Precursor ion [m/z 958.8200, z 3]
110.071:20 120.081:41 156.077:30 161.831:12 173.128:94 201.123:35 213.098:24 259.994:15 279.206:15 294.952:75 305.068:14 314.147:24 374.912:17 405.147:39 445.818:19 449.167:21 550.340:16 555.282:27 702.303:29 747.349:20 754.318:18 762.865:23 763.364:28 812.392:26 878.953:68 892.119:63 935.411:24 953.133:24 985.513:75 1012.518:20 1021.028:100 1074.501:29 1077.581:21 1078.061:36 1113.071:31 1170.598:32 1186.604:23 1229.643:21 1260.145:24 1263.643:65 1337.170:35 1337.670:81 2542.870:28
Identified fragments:
- y1, 156.077
- y2, 213.098
- y3, 314.147
- y6, 555.282
- y17++, 878.953
- y19++, 985.513
- y20++, 1021.028
- y21++, 1077.581
- y22++, 1113.071
- y23++, 1170.598
- y25++, 1263.643
- y26++, 1337.170
- b2, 201.123
- y10-NH3, 935.411
- y20-NH3++, 1012.518
- b7-H2O, 702.303
- b23-H2O++, 1186.604
- a2, 173.128
- int(FGED), 449.167
- H immonium, 110.071
- F immonium, 120.081
- y26++ isotope, 1337.670
Peptide call: SIFGEDALANVSIEKPIHQGPDAAVTGH selected as M+1 - 90%
Mods: none | Chemical formula: C126H197N35O42 | Source protein: Coatomer subunit beta (COPB1, P53618) | Protein positions: 899-926

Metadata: The sample derives from Homo sapiens. Acquired with HCD fragmentation.